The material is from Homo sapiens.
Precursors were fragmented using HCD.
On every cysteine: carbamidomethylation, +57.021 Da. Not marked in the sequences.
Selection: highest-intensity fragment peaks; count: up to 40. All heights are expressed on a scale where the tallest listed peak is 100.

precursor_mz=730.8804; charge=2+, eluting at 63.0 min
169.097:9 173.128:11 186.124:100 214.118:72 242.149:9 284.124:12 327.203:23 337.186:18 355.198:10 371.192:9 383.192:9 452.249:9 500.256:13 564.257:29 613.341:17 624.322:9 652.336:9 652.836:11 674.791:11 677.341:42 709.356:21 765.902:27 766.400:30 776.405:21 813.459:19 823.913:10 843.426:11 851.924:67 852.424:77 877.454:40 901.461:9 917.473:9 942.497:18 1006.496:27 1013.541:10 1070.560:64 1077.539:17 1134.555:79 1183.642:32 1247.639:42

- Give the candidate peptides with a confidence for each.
  NVLGAETVLNQM(ox)R [0.99]

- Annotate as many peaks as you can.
  186.124 -> a2+, 214.118 -> b2+, 242.149 -> internal LGA, 327.203 -> b3+, 371.192 -> internal LGAE, 500.256 -> y4-CH4SO+, 564.257 -> y4+, 613.341 -> y5-CH4SO+, 624.322 -> y11++, 677.341 -> y5+, 766.400 -> b8-H2O+, 776.405 -> y6+, 813.459 -> y7-CH4SO+, 877.454 -> y7+, 942.497 -> y8-CH4SO+, 1006.496 -> y8+, 1013.541 -> y9-CH4SO+, 1070.560 -> y10-CH4SO+, 1077.539 -> y9+, 1134.555 -> y10+, 1183.642 -> y11-CH4SO+, 1247.639 -> y11+